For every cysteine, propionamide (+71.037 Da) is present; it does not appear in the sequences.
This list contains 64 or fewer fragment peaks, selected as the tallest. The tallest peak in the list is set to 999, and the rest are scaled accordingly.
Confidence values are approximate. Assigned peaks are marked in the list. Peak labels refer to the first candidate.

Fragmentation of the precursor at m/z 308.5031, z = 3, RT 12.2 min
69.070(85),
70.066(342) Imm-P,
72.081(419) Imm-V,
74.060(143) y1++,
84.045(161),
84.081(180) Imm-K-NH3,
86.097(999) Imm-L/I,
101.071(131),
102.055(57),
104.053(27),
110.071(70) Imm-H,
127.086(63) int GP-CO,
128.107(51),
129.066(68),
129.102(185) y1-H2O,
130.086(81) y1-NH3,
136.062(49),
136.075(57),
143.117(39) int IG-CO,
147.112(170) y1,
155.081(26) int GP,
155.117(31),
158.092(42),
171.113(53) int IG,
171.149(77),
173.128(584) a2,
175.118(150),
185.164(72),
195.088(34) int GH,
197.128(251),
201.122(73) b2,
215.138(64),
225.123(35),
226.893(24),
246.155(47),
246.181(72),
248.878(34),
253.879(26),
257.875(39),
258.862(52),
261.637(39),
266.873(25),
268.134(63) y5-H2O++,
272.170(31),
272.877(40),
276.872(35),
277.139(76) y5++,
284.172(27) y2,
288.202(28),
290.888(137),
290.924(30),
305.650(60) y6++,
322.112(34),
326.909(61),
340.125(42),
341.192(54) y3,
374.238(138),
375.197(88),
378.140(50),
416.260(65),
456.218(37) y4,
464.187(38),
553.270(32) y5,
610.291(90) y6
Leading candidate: TVIGPDGHK
ID confidence: 99%
Modifications: none
Formula: C40H66N12O13
Explained intensity: 60%
Cleavages seen: 7 of 8
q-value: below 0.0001
Species: Homo sapiens
Observed mass: 922.487 Da
Order not fixed by the main ion series: T1-V2

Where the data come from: The sample was prepared from Homo sapiens. Conditions of this sample: material: brain tissue, Brodmann area 39; extract: sarkosyl-insoluble fraction; clinical group: corticobasal degeneration. The enzyme used for digestion was trypsin. Instrument: Q Exactive HF, HCD.